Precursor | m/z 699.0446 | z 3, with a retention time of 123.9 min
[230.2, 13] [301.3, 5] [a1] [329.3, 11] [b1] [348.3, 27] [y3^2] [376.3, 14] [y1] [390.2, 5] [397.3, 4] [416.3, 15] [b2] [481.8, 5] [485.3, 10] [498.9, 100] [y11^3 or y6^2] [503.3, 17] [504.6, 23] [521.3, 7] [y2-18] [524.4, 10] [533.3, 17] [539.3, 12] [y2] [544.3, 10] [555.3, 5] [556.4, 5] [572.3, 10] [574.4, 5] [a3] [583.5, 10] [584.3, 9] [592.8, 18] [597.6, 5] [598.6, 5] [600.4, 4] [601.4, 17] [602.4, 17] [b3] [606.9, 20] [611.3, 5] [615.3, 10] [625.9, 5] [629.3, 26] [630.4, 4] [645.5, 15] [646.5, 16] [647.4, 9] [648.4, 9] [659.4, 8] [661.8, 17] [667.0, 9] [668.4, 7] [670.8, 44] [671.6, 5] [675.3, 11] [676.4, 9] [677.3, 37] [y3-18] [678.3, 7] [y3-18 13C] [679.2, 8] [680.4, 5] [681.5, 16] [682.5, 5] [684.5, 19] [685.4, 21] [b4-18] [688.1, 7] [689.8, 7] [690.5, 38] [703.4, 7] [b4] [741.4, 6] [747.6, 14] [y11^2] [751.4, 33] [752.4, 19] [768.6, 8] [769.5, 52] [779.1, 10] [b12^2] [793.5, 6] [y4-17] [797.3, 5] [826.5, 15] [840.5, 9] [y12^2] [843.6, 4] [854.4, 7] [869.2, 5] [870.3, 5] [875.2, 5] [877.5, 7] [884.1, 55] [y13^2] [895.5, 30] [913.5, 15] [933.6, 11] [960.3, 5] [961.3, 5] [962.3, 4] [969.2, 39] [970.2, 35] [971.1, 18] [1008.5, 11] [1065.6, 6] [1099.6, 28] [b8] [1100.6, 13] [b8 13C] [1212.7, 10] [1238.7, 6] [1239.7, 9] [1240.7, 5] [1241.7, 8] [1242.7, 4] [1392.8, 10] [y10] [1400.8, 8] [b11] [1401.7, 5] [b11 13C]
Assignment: [+229.1629]-VSWTPPSDSVDRYK[+229.1629] 99%
Mods: a TMT 6/10/11-plex tag on the N-terminus and a TMT 6/10/11-plex tag on K14
Formula: C89[13C]8H149N21[15N]2O28
Precursor mass error: -1.5 ppm
Protein: Collagen alpha-1(XII) chain (Col12a1, Q60847)
Location: 1403-1416
Species: Mus musculus
Order not shown by the fragments: P5-D8, S9-D11

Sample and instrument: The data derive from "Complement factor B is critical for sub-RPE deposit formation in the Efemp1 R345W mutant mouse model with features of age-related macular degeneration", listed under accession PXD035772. The sample was taken from Mus musculus. The peptides come from proteins digested with trypsin. Fragment spectra were generated by CID and measured on Orbitrap Fusion Lumos. Expect fragment mass errors of up to 0.5 m/z.